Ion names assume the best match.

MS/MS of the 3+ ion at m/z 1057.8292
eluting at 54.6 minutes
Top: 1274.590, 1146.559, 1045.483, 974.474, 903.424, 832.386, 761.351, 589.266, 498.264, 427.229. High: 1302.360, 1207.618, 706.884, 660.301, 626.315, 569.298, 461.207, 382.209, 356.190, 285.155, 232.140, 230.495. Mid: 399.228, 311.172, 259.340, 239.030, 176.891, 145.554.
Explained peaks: y2 +GR (232.14) | y5 +GGD (461.21) | y7 +GA (589.27) | y8 +A (660.30) | y9 +T (761.35) | y10 +A (832.39) | y11 +A (903.42) | y12 +A (974.47) | y13 +A (1045.48) | y14 +T (1146.56) | y16 +GA (1274.59) | b4 (285.16) | b5 +A (356.19) | b6 +A (427.23) | b7 +A (498.26) | b8 +A (569.30) | b9 +G (626.32)
Proposed sequence: AAAAAAAAGSSSAGQQQQGGQQGATAAAATAGAGGDGR - strong
Elemental formula: C123H203N47O52 | Calculated mass: 3170.4685 Da | Share of listed intensity explained: 82% | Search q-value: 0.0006 | Neutral mass: 3170.466 Da | Order not fixed by the main ion series: S10-Q22, G23-A24, G32-A33, G34-D36, G37-R38

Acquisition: The sample was obtained from Chlamydomonas reinhardtii. enzyme=trypsin. What were the spectra measured on? Q Exactive HF.